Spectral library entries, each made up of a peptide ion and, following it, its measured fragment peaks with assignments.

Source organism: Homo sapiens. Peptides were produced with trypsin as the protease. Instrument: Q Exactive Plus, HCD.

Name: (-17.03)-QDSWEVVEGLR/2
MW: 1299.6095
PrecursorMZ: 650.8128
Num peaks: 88
110.071 5
120.081 24
129.102 9
130.065 6
130.085 2
132.081 4
134.993 5
136.076 17
143.118 2
147.114 4
159.091 31 immonium W
170.061 2
173.128 2
175.119 25 y1
183.114 3
185.128 5
187.087 7
187.145 3
199.071 4 a2
200.139 11
201.124 3
206.100 18
226.154 2
228.113 4
233.165 7
234.761 3
244.166 4
246.125 4
249.161 10
251.121 100
253.121 5
261.161 6
274.119 7
277.157 3
278.870 2
279.116 74
281.116 5
286.149 3
288.205 4 y2
303.178 9
316.128 7
345.224 19 y3
346.232 2
391.197 4
392.201 22
394.197 2
399.235 4
403.160 5 internal SWE
416.263 8
424.224 2
454.173 7
472.182 28 a4
472.259 4
474.267 27 y4
481.249 6
482.167 16 b4-H2O
500.178 25 b4
512.164 3
517.307 31
573.337 62 y5
629.215 17 b5
630.228 6
630.394 21
641.841 4
648.501 3
658.282 3
672.402 52 y6
727.413 5
728.282 5 b6
744.436 56
783.434 4 y7-H2O
792.840 3
801.446 38 y7
822.375 4
861.483 3
890.479 7
907.499 77
910.496 4
918.482 3
987.520 3 y8
1003.548 3
1004.554 4
1020.583 55
1023.600 4
1118.057 3
1167.664 11
1168.664 14
1169.652 3
Estimated probability: 0.99

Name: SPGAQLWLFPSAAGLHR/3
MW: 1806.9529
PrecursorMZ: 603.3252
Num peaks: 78
110.072 4 immonium H
120.081 99 immonium F
129.102 24
130.065 8
133.086 3
136.076 7
143.536 3
147.113 5
157.097 9 a2
159.092 18 immonium W
167.082 4 b2-H2O
172.699 3
175.120 17 y1
185.092 9 b2
187.070 4
187.089 4
187.145 8
201.122 4
203.121 3
215.140 7
238.118 5 internal PSA-H2O
240.136 4
241.646 4 y4^2+
242.115 5 b3
256.130 4 internal PSA
264.084 3
277.166 2 y5^2+
284.159 3
300.172 5 internal LW
312.179 3 y2
313.146 3 b4
327.171 3
354.178 6 internal PGAQ
356.691 3
370.691 8
404.230 3
404.725 53 y8^2+
407.193 3
413.244 4
441.209 5 b5
467.263 7 internal PGAQL
478.257 8 y9^2+
482.283 15 y4
509.280 3
520.273 4
536.281 4 b6-H2O
553.321 20 y5
554.302 13 b6
555.291 3
587.786 3
588.388 4
606.346 3
619.354 5
624.356 19 y6
634.332 4
652.174 4
707.382 3
711.392 35 y7
721.371 4
722.373 7 b7-H2O
734.380 9
740.370 19 b7
790.437 10 y8-H2O
805.398 4
808.441 100 y8
818.442 3
825.459 4 a8
835.452 6 b8-H2O
853.456 30 b8
905.474 3
914.471 5
920.457 10
955.507 14 y9
982.501 4 b9-H2O
983.518 3 b9-NH3
990.527 7
1000.538 10 b9
1001.527 6
Estimated probability: 0.98